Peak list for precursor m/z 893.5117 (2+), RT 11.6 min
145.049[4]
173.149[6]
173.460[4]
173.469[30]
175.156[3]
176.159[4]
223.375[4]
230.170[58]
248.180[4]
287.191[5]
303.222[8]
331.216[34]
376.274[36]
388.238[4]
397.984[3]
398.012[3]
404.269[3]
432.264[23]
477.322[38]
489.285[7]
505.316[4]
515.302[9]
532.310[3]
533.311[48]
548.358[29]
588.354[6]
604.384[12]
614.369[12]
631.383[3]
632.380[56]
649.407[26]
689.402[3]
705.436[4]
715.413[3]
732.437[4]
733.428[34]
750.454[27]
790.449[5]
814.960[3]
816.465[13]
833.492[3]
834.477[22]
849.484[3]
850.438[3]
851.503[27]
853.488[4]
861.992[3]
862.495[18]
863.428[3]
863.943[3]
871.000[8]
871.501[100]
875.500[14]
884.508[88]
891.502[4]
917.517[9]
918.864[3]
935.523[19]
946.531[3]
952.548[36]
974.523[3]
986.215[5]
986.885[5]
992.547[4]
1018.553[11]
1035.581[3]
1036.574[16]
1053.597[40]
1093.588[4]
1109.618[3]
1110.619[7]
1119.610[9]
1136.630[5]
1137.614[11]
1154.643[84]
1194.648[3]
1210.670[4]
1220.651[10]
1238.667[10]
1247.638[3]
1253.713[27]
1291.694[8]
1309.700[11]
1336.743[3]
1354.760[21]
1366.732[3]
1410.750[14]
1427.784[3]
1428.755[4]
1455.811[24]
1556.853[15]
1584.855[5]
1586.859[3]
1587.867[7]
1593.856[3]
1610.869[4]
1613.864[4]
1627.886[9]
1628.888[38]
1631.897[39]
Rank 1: [+229.1629]-TTTVTTTTTTATK[+229.1629]
Certainty: 0.99
Lower-ranked matches: none in contention
Modifications: a TMT 6/10/11-plex tag on the N-terminus and a TMT 6/10/11-plex tag on K13
Formula: C70[13C]8H138N16[15N]2O28
Theoretical neutral mass: 1785.0137 Da
Share of listed intensity explained: 69%
Bonds covered: 12 of 12
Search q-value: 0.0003
Precursor neutral mass: 1785.009 Da
Assigned peaks: 230.170: whole tag, 303.222: a1+, 331.216: b1+, 376.274: y1+, 404.269: a2+, 432.264: b2+, 477.322: y2+, 505.316: a3+, 515.302: b3-H2O+, 533.311: b3+, 548.358: y3+, 604.384: a4+, 614.369: b4-H2O+, 632.380: b4+, 649.407: y4+, 705.436: a5+, 715.413: b5-H2O+, 732.437: y5-H2O+, 733.428: b5+, 750.454: y5+, 816.465: b6-H2O+, 833.492: y6-H2O+, 834.477: b6+, 851.503: y6+, 884.508: parent-H2O++, 917.517: b7-H2O+, 935.523: b7+, 952.548: y7+, 1018.553: b8-H2O+, 1035.581: y8-H2O+, 1036.574: b8+, 1053.597: y8+, 1109.618: a9+, 1119.610: b9-H2O+, 1136.630: y9-H2O+, 1137.614: b9+, 1154.643: y9+, 1210.670: a10+, 1220.651: b10-H2O+, 1238.667: b10+, 1253.713: y10+, 1291.694: b11-H2O+, 1309.700: b11+, 1336.743: y11-H2O+, 1354.760: y11+, 1410.750: b12+, 1455.811: y12+

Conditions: Sample source (organism): Thermochaetoides thermophila. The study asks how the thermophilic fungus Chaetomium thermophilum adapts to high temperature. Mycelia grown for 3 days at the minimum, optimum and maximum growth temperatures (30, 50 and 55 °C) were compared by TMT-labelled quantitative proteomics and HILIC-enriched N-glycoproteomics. The sample: strain: CGMCC 3.17990; material: mycelium; medium: CCM medium; time: 3 days growth; temperature: 30, 50 and 55 °C mixed in one TMT set; fraction: 12. The proteins underwent trypsin digestion. Data were collected with HCD fragmentation on Q Exactive Plus.